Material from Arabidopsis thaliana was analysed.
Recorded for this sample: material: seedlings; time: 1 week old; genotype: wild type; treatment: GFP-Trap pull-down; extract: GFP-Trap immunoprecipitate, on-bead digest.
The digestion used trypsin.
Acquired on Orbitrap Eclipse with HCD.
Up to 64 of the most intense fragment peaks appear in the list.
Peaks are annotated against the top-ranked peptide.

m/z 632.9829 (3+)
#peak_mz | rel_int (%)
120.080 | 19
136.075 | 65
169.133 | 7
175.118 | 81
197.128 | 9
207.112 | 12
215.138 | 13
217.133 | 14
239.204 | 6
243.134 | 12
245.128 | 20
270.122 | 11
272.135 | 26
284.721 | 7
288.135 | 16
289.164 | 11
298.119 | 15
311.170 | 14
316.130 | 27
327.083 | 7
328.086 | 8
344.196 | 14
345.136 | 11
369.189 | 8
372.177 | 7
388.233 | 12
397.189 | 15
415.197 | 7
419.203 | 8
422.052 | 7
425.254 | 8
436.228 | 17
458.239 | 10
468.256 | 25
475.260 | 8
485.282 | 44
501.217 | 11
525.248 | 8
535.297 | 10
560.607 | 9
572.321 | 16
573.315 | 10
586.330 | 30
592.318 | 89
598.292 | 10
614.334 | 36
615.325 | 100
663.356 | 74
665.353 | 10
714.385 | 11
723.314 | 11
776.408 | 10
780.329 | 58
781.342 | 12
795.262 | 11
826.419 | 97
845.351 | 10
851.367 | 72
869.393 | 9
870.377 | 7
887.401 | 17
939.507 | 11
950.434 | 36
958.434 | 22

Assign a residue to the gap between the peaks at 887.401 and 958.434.
The difference is 71.033, which corresponds to alanine (A), residue mass 71.037.

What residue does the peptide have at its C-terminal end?
R, arginine.

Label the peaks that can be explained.
y1 175.12, y3 436.23, y4 535.30, y5 592.32, y6 663.36, y7 826.42, y8 939.51, b2 243.13, b3 372.18, b4 501.22, b8 887.40, b9 958.43, y3-NH3 419.20, b8-H2O 869.39, a2 215.14, imm F 120.08, imm Y 136.08

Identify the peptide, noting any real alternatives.
IEEELGSEAIYAGVNFR
How sure: 99%

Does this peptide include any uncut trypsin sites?
No site was missed.

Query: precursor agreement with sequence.
Against the calculated m/z of 632.9828, the error is +0.2 ppm.